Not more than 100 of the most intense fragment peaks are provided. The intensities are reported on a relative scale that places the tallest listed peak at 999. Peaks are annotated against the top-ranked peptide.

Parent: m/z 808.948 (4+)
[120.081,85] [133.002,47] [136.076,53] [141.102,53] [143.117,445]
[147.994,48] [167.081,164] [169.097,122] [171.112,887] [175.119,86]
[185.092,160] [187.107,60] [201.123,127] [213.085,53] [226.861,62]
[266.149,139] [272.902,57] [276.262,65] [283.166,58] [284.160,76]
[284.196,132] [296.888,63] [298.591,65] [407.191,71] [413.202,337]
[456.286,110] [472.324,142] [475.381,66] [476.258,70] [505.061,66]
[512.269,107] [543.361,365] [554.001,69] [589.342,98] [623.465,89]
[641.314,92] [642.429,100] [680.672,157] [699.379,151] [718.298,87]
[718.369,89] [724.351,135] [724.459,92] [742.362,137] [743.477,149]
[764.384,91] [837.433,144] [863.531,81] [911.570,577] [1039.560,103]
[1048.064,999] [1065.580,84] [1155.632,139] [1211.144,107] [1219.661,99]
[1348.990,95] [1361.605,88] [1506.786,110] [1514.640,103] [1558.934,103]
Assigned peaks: internal PA-CO 141.102 | a2 143.117 | internal PS-H2O 167.081 | internal PA 169.097 | b2 171.112 | y1 175.119 | internal PS 185.092 | internal SV 187.107 | internal TV 201.123 | internal PSV-H2O 266.149 | internal PSV 284.160 | b3 284.196 | internal PSVE 413.202 | y9^2 456.286 | y4 472.324 | internal PALGH 476.258 | internal PSVEV 512.269 | y5 543.361 | internal PALGHL 589.342 | internal PSVEVE 641.314 | y6 642.429 | y7 743.477 | y9 911.570 | y20-NH3^2 1039.560 | y20^2 1048.064 | y23-NH3^2 1211.144 | y23^2 1219.661 | y14 1506.786
Peptide call: AVLPSVEVETIPALGHLAHEEEPATVAALIR - probable, 90%
Mods: none
Bond coverage: 11 of 30
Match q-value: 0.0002
Organism: Candidatus Thiodictyon
Measured neutral mass: 3231.763 Da

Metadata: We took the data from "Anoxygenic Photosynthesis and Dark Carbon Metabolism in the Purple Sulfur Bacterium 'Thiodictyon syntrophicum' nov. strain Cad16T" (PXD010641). Sample organism: Candidatus Thiodictyon syntrophicum str. Cad16. Sample conditions: strain: Cad16T; genome: GCA_002813775.1; material: cells from in situ dialysis bag culture; medium: autotrophic Pfennig's medium II; setting: Lake Cadagno chemocline, in situ. Peptides were generated by digestion with trypsin. How were the spectra acquired? On Q Exactive, using HCD.